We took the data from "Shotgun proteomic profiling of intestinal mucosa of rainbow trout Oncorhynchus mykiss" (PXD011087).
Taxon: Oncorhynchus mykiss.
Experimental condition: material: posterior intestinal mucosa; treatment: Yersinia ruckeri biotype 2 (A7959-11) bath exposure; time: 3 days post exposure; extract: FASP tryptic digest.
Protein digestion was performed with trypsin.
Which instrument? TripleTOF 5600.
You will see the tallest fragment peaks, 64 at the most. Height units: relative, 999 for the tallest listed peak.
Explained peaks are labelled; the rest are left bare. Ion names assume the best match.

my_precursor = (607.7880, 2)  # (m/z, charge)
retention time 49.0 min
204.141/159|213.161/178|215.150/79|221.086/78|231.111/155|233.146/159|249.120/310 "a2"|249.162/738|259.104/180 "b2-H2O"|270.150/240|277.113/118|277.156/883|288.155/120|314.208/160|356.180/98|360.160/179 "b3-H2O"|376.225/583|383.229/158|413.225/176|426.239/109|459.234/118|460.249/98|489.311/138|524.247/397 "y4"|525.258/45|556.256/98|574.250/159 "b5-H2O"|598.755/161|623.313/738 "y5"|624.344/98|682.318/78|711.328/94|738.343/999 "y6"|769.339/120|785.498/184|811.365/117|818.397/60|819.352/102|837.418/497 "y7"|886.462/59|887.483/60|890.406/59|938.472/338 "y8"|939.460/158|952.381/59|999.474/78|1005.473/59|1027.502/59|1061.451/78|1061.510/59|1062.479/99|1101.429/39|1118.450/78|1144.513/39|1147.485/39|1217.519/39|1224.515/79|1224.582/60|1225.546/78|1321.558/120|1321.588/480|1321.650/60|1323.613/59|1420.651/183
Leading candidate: EFTVDVGYER (prob. 99%)
Elemental formula: C54H79N13O19; Calculated monoisotopic mass: 1213.5615 Da; Residues the ladder does not order: E1-F2, G7-R10